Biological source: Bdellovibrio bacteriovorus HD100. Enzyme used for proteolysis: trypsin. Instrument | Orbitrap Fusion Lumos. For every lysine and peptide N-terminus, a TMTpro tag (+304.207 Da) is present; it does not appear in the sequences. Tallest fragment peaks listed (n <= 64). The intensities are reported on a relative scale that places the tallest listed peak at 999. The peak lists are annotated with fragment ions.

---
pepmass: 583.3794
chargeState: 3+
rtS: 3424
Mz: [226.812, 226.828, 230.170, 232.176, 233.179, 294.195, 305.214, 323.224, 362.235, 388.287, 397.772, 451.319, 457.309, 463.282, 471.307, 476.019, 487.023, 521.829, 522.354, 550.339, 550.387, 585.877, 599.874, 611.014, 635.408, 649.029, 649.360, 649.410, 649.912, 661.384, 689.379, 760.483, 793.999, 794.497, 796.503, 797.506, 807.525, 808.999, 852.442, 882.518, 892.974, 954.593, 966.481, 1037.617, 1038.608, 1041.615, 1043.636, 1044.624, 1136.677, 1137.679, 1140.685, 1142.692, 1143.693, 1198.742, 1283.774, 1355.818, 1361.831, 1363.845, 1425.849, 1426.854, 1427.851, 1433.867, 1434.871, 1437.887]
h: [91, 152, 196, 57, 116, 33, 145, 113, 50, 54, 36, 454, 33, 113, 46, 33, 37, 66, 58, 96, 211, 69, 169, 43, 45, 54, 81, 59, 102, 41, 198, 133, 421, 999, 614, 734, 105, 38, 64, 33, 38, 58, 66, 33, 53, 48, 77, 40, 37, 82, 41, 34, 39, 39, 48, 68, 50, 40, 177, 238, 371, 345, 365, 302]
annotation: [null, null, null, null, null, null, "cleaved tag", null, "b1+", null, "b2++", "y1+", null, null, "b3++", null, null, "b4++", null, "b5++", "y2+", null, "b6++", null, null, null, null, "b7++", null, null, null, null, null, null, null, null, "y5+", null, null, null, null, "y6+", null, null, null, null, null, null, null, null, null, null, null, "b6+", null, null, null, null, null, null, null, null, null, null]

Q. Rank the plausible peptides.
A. GKFTGVVK [almost certain]